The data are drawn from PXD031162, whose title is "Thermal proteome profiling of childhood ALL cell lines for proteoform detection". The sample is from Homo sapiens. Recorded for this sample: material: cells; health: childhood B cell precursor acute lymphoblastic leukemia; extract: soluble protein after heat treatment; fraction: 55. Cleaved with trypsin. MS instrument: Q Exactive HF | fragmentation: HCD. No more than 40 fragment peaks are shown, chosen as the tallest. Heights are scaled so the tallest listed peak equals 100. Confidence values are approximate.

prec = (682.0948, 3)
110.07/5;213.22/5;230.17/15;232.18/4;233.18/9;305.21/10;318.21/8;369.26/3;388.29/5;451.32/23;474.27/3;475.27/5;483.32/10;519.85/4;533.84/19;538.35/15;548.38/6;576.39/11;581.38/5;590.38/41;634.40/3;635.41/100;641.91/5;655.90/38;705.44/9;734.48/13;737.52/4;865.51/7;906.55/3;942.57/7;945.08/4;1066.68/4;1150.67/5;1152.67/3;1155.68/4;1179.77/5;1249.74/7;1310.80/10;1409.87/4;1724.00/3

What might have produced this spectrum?
(tmtpro)-K(tmtpro)VETLMVPSK(tmtpro)
Confidence in the match: 0.99

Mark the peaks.
cleaved tag 305.21
y3++ 318.21
b1++ 369.26
y1+ 451.32
b3++ 483.32
b4++ 533.84
y2+ 538.35
b5-H2O++ 581.38
b5++ 590.38
y3+ 635.41
b6++ 655.90
b7++ 705.44
y4+ 734.48
b1+ 737.52
y5+ 865.51
b4+ 1066.68
b5+ 1179.77
b6+ 1310.80
b7+ 1409.87